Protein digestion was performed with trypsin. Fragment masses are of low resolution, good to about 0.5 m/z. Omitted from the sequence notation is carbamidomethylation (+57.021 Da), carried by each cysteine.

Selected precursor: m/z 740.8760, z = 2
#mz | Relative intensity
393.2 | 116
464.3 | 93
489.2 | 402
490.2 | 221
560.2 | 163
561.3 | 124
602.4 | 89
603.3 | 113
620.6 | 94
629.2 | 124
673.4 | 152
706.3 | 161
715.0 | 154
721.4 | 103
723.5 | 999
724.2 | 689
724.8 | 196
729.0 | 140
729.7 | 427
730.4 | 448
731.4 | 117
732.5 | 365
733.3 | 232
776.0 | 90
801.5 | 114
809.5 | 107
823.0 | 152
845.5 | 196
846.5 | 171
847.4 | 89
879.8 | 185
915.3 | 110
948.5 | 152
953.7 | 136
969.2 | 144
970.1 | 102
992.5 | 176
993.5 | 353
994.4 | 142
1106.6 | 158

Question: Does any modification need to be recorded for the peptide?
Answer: No reportable modification.

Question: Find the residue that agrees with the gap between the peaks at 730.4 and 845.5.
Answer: For a gap of 115.1, the match is aspartate (D), with residue mass 115.0.

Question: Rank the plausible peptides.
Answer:
  EFVLFDGLAGEAGR - 99%

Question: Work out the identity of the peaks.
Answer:
m/z 560.2: y(6)
m/z 673.4: y(7)
m/z 730.4: y(8)
m/z 845.5: y(9)
m/z 489.2: y(5) or b(4)
m/z 992.5: y(10) or b(9)
m/z 731.4: y(8) 13C

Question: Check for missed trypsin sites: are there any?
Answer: No.

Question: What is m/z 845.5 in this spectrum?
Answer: The m/z 845.5 peak is y(9), meaning the last 9 residues (DGLAGEAGR), charge 1+.

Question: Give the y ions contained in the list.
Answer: y6, y7, y8 and y9.

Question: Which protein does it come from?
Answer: PUM-HD domain-containing protein (CHLRE_12g528950v5, A0A2K3D4N6), residues 225 to 238.